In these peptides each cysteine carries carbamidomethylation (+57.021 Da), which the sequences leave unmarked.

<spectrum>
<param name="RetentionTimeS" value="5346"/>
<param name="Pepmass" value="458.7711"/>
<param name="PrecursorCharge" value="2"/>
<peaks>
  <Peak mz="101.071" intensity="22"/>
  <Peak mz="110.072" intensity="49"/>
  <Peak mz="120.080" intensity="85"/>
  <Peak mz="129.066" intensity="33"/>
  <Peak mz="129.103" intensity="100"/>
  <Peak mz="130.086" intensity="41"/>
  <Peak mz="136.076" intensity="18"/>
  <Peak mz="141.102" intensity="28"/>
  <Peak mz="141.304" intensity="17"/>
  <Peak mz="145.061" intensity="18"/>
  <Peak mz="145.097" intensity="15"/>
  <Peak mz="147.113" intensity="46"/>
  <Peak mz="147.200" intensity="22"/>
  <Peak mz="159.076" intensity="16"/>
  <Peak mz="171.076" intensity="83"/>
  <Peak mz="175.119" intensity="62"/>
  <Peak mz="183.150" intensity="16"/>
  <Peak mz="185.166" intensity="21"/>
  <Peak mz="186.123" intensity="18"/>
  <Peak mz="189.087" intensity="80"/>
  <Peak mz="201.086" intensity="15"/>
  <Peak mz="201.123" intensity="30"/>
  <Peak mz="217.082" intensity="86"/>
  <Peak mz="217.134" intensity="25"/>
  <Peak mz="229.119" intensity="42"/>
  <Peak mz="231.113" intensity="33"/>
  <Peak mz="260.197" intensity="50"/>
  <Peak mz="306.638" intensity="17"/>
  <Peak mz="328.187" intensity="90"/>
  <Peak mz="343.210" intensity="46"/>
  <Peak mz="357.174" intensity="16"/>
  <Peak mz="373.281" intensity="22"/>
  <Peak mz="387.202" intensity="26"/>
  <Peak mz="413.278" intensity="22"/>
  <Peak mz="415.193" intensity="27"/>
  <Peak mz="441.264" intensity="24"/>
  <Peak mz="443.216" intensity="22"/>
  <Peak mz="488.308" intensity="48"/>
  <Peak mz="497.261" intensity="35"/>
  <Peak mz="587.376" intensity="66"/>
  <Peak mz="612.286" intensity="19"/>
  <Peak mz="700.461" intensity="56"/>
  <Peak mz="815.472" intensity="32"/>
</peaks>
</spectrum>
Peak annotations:
mz,ion
129.103,y1-H2O
328.187,int(DIV)
217.082,b2
189.087,a2
587.376,y5
700.461,y6
260.197,y2
488.308,y4
147.113,y1
130.086,y1-NH3
373.281,y3
443.216,int(DIVD)
Shortlist:
  TDIVDILK, probability 0.99
Chemical formula: C41H73N9O14 | Theoretical neutral mass: 915.5277 Da | Precursor mass error: -0.1 ppm | Explained intensity: 43% | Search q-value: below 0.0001 | Source protein: Uncharacterized protein (Rmet_5600, Q1LBL7) | Organism: Cupriavidus metallidurans | Precursor neutral mass: 915.528 Da

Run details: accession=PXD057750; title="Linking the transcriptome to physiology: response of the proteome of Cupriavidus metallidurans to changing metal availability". Source organism: Cupriavidus metallidurans CH34. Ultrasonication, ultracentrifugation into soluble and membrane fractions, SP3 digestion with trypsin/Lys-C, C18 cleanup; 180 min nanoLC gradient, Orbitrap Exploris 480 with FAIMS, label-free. Sample details: medium: Tris-buffered mineral salt medium with sodium gluconate. The digest was prepared with trypsin. Data were collected with HCD fragmentation on Orbitrap Exploris 480.